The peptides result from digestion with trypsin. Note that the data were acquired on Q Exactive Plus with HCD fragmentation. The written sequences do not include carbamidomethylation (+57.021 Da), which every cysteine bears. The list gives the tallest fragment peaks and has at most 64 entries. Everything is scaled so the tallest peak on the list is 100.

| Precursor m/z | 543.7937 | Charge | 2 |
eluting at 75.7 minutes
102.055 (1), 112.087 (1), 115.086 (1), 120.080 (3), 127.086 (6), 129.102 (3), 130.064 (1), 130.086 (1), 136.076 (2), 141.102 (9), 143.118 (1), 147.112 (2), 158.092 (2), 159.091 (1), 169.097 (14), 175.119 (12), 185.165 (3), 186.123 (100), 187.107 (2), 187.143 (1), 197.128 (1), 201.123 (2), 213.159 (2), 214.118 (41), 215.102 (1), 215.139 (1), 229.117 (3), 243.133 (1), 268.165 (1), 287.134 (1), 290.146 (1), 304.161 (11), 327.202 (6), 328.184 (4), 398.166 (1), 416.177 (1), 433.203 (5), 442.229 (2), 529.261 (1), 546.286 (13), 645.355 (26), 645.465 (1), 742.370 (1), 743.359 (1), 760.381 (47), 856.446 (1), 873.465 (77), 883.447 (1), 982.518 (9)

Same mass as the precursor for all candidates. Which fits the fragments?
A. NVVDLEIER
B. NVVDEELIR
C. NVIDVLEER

NVIDVLEER, labeled C. Count of matched b and y ions: 5 for A, 3 for B and 10 for C.

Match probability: 0.99
Fragment annotation: y1 175.12 | y2 304.16 | y3 433.20 | y4 546.29 | y5 645.36 | y6 760.38 | y7 873.47 | b2 214.12 | b3 327.20 | b4 442.23 | y1-NH3 158.09 | y2-NH3 287.13 | y3-NH3 416.18 | y4-NH3 529.26 | y6-H2O 742.37 | y6-NH3 743.36 | y7-NH3 856.45 | a2 186.12 | internal VI-CO 185.17 | internal DV-CO 187.11 | internal ID-CO 201.12 | internal VI 213.16 | internal DV 215.10 | internal LE-CO 215.14 | internal ID 229.12 | internal LE 243.13 | internal VID 328.18 | immonium E 102.06 | immonium R-NH3 112.09